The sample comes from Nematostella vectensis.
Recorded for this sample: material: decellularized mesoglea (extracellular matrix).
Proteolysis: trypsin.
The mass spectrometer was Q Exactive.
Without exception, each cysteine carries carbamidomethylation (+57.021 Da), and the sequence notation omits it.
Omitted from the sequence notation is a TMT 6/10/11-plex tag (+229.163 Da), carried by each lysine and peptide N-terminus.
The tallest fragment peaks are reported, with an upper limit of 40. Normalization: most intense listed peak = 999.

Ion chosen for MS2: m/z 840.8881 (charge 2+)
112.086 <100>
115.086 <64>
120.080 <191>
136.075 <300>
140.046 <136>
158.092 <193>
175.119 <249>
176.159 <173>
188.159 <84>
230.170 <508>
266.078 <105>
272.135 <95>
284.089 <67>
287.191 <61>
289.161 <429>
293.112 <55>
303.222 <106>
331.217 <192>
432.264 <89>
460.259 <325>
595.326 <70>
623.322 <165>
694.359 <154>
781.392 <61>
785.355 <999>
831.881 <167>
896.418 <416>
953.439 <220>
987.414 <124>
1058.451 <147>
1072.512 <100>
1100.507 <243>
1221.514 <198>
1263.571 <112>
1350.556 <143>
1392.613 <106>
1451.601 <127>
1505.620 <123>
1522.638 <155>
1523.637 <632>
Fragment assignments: [(175.119, "y1"), (289.161, "y3"), (785.355, "y7"), (987.414, "y9"), (1058.451, "y10"), (1221.514, "y11"), (1350.556, "y12"), (331.217, "b1"), (460.259, "b2"), (623.322, "b3"), (694.359, "b4"), (781.392, "b5"), (896.418, "b6"), (953.439, "b7"), (1100.507, "b8"), (1263.571, "b9"), (1392.613, "b10"), (158.092, "y1-17"), (272.135, "y3-17"), (303.222, "a1"), (432.264, "a2"), (595.326, "a3"), (1072.512, "a8"), (831.881, "precursor-18(2+)"), (293.112, "internal-EY"), (112.086, "Imm-R-17"), (120.080, "Imm-F"), (136.075, "Imm-Y"), (230.170, "intact tag")]
Sequence: TEYASDGFYEGGR (secure, 99%)
Modified residues: only the fixed ones
Formula: C71[13C]4H106N17[15N]O26
Theoretical neutral mass: 1679.7630 Da
Precursor error: -0.8 ppm
Share of listed intensity explained: 78%
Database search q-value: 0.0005
Taxon: Nematostella vectensis
Measured neutral mass: 1679.762 Da
Order not shown by the fragments: none